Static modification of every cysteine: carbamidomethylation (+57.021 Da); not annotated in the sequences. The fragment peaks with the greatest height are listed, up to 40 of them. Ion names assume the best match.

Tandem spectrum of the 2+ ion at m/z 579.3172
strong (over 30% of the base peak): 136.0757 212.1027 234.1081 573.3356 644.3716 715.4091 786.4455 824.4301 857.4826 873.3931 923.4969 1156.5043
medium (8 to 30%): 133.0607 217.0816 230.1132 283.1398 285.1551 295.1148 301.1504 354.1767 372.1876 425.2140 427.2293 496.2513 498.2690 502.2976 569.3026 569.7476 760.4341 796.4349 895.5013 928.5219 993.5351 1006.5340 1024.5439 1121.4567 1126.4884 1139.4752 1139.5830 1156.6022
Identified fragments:
b(2)-H2O 212.1027
b(2) 230.1132
b(3)-H2O 283.1398
b(3) 301.1504
b(4)-H2O 354.1767
b(4) 372.1876
b(5)-H2O 425.2140
y(6) 715.4091
y(7) 786.4455
y(8) 857.4826
y(9) 928.5219
Leading candidate: QTAAALLAENR
Match probability: 0.90
Not ruled out: none
Calculated monoisotopic mass: 1156.6200 Da
Matched intensity: 38%
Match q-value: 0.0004
Neutral mass: 1156.620 Da

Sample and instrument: Protein cleavage by trypsin. The instrument used was Orbitrap Fusion Lumos. Fragment m/z values are singly charged equivalents where a charge could be assigned, and as recorded otherwise.